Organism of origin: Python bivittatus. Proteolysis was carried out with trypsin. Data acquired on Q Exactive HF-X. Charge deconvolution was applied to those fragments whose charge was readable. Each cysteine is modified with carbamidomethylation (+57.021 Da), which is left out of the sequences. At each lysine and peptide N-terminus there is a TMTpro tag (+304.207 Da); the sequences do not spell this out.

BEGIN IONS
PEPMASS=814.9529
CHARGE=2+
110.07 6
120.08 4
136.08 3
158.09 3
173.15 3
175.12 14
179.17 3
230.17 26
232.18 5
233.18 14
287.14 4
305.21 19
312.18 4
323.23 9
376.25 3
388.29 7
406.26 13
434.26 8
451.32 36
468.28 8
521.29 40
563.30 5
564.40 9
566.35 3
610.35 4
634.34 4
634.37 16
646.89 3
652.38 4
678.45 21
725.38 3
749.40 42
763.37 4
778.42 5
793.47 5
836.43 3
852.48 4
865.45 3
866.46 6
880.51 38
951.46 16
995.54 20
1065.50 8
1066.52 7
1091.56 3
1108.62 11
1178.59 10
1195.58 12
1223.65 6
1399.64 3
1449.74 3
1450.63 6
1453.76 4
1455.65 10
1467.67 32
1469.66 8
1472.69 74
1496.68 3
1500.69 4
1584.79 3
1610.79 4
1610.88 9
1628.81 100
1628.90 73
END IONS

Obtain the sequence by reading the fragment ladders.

Precursor m/z 814.9529, charge 2+, neutral mass 1627.891 Da.

Starting from water plus a proton (19.018), the y series reads from the C-terminus:
y1 451.32: +432.30 = K(+304.21)
y2 564.40: +113.08 = L/I
y3 678.45: +114.05 = N
y4 793.47: +115.02 = D
y5 880.51: +87.04 = S
y6 995.54: +115.03 = possibly D
y7 1108.62: +113.08 = L/I
y8 1223.65: +115.03 = D
Gap from the last y ion to MH+: 405.25 = T with the terminal +304.21

b ions, from the N-terminus, starting at a proton (1.007):
b1 406.26: +405.25 = T with the terminal +304.21
b2 521.29: +115.03 = D
b3 634.37: +113.08 = L/I
b4 749.40: +115.03 = possibly D
b5 836.43: +87.03 = S
b6 951.46: +115.03 = D
b7 1065.50: +114.04 = N
b8 1178.59: +113.09 = L/I
From the last b ion up to MH+ less water: 432.30 = K(+304.21)

From these steps alone: TDL[115.03 Da]SDNLK. L is written for L/I.

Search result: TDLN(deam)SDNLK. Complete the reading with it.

Gap 115.03 -> N(deam) (115.027)
Total: 1627.891 Da calculated, 1627.891 Da from the precursor.

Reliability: 99%
Matched peaks: 1628.90 -> p | 749.40 -> b4 | 521.29 -> b2 | 880.51 -> y5 | 451.32 -> y1 | 678.45 -> y3 | 995.54 -> y6 | 305.21 -> whole tag | 634.37 -> b3 | 951.46 -> b6 | 406.26 -> b1 | 1108.62 -> y7 | 1178.59 -> b8 | 564.40 -> y2 | 1065.50 -> b7 | 1223.65 -> y8 | 793.47 -> y4 | 836.43 -> b5